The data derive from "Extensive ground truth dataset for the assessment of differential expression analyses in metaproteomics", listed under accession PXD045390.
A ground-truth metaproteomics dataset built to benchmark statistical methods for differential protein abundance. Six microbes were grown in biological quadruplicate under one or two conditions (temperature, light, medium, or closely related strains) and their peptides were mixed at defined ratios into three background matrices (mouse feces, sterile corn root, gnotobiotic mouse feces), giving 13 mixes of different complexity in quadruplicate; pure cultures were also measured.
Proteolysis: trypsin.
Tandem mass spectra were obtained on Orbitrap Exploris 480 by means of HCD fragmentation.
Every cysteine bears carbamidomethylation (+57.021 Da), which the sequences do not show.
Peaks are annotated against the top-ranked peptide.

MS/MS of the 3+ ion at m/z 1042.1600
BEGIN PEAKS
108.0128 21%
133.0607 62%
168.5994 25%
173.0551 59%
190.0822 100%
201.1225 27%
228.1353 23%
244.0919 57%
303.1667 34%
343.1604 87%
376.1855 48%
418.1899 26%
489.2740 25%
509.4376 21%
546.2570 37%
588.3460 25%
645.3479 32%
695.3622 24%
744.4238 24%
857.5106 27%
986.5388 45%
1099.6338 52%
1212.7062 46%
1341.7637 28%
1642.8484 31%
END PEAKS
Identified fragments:
y1: 133.0607
y2: 190.0822
y3: 303.1667
y4: 418.1899
y5: 546.2570
b3: 376.1855
b4: 489.2740
b5: 588.3460
y2-NH3: 173.0551
TV internal: 201.1225
VQ internal: 228.1353
QD internal: 244.0919
Putative peptide: FLDIVNSVSSTVSGVADDANDTSNAVQDLGN
Certainty: strong, 90%
Calculated mass: 3123.4480 Da
Mass error: +3.2 ppm
Matched intensity: 53%
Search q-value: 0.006
Measured neutral mass: 3123.458 Da
Likely co-fragmented peptide: VDQVDDAELLELVELEVR (2+), giving b3 343.1604, y6 744.4238, y7 857.5106, y9 1099.6338, y11 1341.7637, y14 1642.8484